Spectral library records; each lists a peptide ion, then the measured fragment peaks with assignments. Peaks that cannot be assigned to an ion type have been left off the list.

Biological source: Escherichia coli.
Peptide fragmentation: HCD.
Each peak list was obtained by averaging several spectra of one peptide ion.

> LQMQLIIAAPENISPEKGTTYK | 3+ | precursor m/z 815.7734
(225.12 21) = b2-NH3+;
(227.10 16) = internal PE;
(228.14 10) = internal NI;
(242.15 100) = b2+;
(298.21 16) = internal IIA;
(341.15 15) = internal PEN;
(355.24 14) = internal QLI;
(369.25 12) = internal IIAA;
(373.19 47) = b3+;
(484.23 12) = b4-NH3+;
(486.28 18) = internal MQLI;
(501.25 15) = b4+;
(569.30 13) = y5+;
(597.31 13) = b5-NH3+;
(697.40 11) = y6+;
(732.38 83) = y13++;
(767.90 37) = y14++;
(803.42 32) = y15++;
(859.96 39) = y16++;
(916.50 27) = y17++;
(923.49 38) = y8+;
(973.04 13) = y18++;
(1010.52 49) = y9+;
(1102.60 11) = y20++;
(1103.09 14) = y20++ iso1;
(1123.61 11) = y10+;
(1237.65 13) = y11+;
(1463.75 89) = y13+;
(1534.79 21) = y14+;
(1605.83 22) = y15+;
(1718.91 11) = y16+
Estimated probability: 99%

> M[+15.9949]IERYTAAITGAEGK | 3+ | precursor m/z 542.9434
(129.10 7) = y1-H2O+;
(136.08 100) = immonium Y;
(147.11 4) = y1+;
(186.12 4) = y2-H2O+;
(204.13 20) = y2+;
(230.11 4) = internal TGA;
(244.13 9) = internal TAA;
(256.17 3) = internal AAI;
(315.17 9) = y3-H2O+;
(318.15 21) = internal YTA-H2O;
(333.18 10) = y3+;
(336.16 7) = internal YTA;
(359.16 5) = internal TGAE;
(404.21 5) = y4+;
(407.19 5) = internal YTAA;
(461.24 13) = y5+;
(533.28 2) = b9++;
(562.28 24) = y6+;
(675.37 11) = y7+;
(746.41 9) = y8+;
(817.44 11) = y9+
Estimated probability: 99%

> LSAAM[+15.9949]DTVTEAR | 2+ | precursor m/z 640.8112
(115.09 12) = internal AA-CO;
(131.08 14) = internal SA-CO;
(143.08 10) = internal AA;
(158.09 18) = y1-NH3+;
(159.08 29) = internal SA;
(173.13 35) = a2+;
(175.12 90) = y1+;
(183.11 67) = b2-H2O+;
(219.08 13) = internal AM[+15.9949];
(229.13 11) = y2-NH3+;
(230.11 23) = internal SAA;
(246.16 55) = y2+;
(254.15 64) = b3-H2O+;
(263.07 17) = internal M[+15.9949]D;
(272.16 18) = b3+;
(334.11 10) = internal AM[+15.9949]D;
(375.20 14) = y3+;
(459.22 10) = y4-NH3+;
(473.24 17) = y9-CH4SO++;
(505.24 17) = y9++;
(575.31 50) = y5+;
(676.36 78) = y6+;
(773.38 12) = y7-H2O+;
(791.39 100) = y7+;
(874.43 61) = y8-CH4SO+;
(938.43 20) = y8+;
(945.46 52) = y9-CH4SO+;
(1009.46 13) = y9+;
(1016.50 31) = y10-CH4SO+;
(1103.53 24) = y11-CH4SO+
Estimated probability: 99%

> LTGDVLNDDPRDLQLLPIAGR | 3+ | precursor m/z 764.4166
(175.12 7) = y1+;
(187.15 11) = a2+;
(197.13 4) = b2-H2O+;
(215.14 50) = b2+;
(274.10 7) = internal TGD;
(373.17 4) = internal TGDV;
(387.19 6) = b4+;
(458.26 4) = a5+;
(486.26 5) = b5+;
(513.32 13) = y5+;
(626.40 3) = y6+;
(674.91 100) = y12++;
(846.96 13) = y15++;
(903.50 22) = y16++;
(953.04 9) = y17++;
(1010.55 4) = y18++;
(1039.06 22) = y19++;
(1089.59 8) = y20++
Estimated probability: 99%